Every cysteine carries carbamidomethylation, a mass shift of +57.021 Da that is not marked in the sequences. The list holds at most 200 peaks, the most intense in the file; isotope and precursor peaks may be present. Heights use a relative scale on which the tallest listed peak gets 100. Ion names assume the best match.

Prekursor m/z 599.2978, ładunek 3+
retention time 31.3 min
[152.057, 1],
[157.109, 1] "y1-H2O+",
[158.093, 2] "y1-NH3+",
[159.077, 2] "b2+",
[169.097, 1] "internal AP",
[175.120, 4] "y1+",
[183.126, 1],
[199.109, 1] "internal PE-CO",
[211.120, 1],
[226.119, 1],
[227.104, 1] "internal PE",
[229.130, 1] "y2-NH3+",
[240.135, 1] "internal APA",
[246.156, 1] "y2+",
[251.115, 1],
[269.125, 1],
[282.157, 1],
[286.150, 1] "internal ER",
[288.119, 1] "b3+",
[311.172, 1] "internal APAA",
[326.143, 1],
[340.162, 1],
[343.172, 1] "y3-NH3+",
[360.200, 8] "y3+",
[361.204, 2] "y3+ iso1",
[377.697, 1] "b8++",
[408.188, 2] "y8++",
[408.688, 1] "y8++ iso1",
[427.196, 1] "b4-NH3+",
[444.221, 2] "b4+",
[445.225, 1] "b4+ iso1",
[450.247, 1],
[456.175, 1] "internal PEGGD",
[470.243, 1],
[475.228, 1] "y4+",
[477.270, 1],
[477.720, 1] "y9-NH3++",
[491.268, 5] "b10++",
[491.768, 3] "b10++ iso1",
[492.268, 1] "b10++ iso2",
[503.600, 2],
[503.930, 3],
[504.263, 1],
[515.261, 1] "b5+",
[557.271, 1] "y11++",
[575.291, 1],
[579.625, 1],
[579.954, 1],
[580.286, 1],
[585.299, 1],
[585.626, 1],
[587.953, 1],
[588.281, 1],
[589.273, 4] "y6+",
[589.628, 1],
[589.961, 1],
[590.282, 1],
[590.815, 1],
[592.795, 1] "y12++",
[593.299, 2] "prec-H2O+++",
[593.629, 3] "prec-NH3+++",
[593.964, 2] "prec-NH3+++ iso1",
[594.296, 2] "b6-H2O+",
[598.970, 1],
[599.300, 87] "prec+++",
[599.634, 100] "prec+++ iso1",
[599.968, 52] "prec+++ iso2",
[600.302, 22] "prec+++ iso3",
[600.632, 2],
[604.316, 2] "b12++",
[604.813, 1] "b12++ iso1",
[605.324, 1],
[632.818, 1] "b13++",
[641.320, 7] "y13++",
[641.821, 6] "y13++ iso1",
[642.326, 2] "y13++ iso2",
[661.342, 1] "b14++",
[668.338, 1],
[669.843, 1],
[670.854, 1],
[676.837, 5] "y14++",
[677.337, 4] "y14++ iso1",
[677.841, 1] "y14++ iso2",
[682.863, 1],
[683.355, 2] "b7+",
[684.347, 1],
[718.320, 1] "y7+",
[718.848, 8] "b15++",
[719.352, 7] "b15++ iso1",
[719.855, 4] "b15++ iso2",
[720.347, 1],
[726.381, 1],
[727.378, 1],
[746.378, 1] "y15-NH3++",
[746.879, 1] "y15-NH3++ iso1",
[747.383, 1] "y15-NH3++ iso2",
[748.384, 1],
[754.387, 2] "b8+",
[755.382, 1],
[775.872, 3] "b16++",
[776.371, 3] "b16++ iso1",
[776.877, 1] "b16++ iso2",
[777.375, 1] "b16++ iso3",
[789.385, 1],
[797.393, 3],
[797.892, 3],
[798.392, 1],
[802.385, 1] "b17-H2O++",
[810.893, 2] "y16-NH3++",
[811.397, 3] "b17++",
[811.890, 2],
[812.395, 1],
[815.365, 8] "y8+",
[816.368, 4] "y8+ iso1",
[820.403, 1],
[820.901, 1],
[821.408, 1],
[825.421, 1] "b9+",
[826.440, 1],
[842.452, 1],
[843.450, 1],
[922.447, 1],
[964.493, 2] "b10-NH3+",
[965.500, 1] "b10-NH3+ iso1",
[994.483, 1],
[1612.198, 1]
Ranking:
1) SAERAPAAARPEGGDNAR (confidence 99%)
Modifications: none
Theoretical neutral mass: 1794.8721 Da
Error: -0.3 ppm
Matched intensity: 90%
Bonds covered: 16 of 17
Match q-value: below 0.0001
From protein: Translation initiation factor IF-2 (infB, Q5LWL4)
Residues: 164-181
Organism: Ruegeria pomeroyi
Neutral mass: 1794.872 Da
Order not shown by the fragments: S1-A2

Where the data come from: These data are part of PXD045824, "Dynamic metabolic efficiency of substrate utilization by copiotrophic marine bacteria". Species in the dataset: Alteromonas macleodii and Ruegeria pomeroyi DSS-3. Experimental condition: strain: DSS-3; material: cells; medium: acetate. Protein cleavage by trypsin. Instrument of acquisition: Orbitrap Fusion.